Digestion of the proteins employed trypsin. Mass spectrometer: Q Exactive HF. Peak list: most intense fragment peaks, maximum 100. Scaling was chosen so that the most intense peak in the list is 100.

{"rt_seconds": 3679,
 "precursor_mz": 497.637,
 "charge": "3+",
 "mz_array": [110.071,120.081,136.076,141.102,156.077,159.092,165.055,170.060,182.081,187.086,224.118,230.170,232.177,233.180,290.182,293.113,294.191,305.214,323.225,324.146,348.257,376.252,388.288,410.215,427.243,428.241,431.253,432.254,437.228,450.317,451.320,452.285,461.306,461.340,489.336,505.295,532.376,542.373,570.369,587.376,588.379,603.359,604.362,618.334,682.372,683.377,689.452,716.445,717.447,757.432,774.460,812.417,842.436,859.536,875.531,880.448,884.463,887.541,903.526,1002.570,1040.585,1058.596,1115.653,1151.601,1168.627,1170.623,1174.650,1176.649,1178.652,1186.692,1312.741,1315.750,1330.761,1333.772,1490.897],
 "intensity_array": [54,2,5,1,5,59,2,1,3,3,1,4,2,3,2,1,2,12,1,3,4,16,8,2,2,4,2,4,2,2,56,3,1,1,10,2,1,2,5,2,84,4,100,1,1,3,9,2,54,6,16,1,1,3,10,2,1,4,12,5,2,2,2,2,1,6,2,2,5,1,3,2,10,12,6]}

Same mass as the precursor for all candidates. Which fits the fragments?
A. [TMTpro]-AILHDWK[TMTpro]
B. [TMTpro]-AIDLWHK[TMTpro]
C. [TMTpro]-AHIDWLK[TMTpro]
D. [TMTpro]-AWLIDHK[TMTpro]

The peptide is [TMTpro]-AIDLWHK[TMTpro] (B). Matched b and y ions stand at 6 for A, 12 for B, 4 for C and 6 for D.

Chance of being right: 0.99
Marked peaks:
- y(1), 451.320
- y(2), 588.379
- y(3), 774.460
- y(4), 887.541
- y(5), 1002.570
- y(6), 1115.653
- b(1), 376.252
- b(2), 489.336
- b(3), 604.362
- b(4), 717.447
- b(5), 903.526
- b(6), 1040.585
- y(2)-H2O, 570.369
- y(3)-NH3, 757.432
- a(1), 348.257
- a(2), 461.340
- a(4), 689.452
- a(5), 875.531
- precursor, 1490.897
- int(WH), 324.146
- int(LWH), 437.228
- Imm-H, 110.071
- Imm-W, 159.092
- intact tag, 305.214